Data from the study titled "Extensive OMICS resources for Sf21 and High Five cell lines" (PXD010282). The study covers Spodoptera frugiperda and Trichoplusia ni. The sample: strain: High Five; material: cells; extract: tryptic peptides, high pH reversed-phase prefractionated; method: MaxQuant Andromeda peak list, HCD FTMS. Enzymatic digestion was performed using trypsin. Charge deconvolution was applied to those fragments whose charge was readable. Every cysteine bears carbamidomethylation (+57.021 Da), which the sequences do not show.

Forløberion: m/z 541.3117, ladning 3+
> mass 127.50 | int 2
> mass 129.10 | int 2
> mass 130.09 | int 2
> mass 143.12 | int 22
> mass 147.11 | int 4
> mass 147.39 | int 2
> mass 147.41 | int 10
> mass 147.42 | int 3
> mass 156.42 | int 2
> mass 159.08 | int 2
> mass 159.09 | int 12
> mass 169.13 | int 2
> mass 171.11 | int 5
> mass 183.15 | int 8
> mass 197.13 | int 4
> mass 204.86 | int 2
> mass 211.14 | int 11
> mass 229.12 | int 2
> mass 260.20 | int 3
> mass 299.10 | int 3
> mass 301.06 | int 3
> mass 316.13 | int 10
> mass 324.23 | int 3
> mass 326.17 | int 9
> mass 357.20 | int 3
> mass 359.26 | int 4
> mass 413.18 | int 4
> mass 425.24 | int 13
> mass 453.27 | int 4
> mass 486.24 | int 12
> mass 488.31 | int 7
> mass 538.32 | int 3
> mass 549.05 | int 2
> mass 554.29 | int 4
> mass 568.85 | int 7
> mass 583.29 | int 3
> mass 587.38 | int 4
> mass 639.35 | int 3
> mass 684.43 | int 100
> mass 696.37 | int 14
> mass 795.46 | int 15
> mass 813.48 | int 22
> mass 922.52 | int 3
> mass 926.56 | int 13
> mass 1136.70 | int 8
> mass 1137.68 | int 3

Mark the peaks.
y1 147.11; y2 260.20; y3 359.26; y4 488.31; y5 587.38; y6 684.43; y7 813.48; y8 926.56; y10 1136.70; y10^2 568.85; b2 171.11; b3 357.20; b4 486.24; b5 583.29; b6 696.37; y1-H2O 129.10; y1-NH3 130.09; y7-H2O 795.46; a2 143.12; internal PV-CO 169.13; internal PL-CO 183.15; internal PV 197.13; internal PL 211.14; internal VE 229.12; internal WE 316.13; internal PLI 324.23; internal EPV 326.17; internal WEP 413.18; internal PVEV 425.24; internal EPLI 453.27; internal PVEVL 538.32; imm W 159.09

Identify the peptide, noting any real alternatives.
AVWEPLIEPVEVLK (99%)

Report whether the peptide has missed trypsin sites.
No missed cleavages.

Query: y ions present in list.
y1, y2, y3, y4, y5, y6, y7, y8 and y10.

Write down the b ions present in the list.
b2, b3, b4, b5 and b6.